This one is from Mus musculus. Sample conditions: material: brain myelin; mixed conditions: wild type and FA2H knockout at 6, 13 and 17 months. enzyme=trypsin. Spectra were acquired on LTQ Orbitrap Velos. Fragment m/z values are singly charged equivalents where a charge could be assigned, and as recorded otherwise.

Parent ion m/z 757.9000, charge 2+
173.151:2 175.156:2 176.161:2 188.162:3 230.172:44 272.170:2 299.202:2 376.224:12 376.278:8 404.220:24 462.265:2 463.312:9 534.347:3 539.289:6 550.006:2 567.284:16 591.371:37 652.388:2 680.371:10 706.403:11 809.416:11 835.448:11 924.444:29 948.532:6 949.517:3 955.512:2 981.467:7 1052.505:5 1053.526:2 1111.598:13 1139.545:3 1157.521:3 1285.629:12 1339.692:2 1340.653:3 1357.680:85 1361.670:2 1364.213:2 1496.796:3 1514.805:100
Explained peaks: 376.278 = y1 +K(+229.16) | 463.312 = y2 +S | 534.347 = y3 +A | 591.371 = y4 +G | 706.403 = y5 +D | 835.448 = y6 +E | 948.532 = y7 +L | 1111.598 = y8 +Y | 404.220 = b1 +(+229.16)-C(+71.04) | 567.284 = b2 +Y | 680.371 = b3 +L | 809.416 = b4 +E | 924.444 = b5 +D | 981.467 = b6 +G | 1052.505 = b7 +A | 1139.545 = b8 +S | 376.224 = a1 | 539.289 = a2 | 1514.805 = parent | 230.172 = cleaved tag
Proposed sequence: (+229.16)-C(+71.04)YLEDGASK(+229.16) (0.99)
PTMs: a TMT 6/10/11-plex tag on the N-terminus, propionamide on C1 and a TMT 6/10/11-plex tag on K9; Chemical formula: C60[13C]8H109N13[15N]2O21S; Mass error: +0.1 ppm; Explained intensity: 72%; Bond coverage: 8 of 8; Protein: Neuronal growth regulator 1 (Negr1, Q80Z24); Precursor neutral mass: 1513.785 Da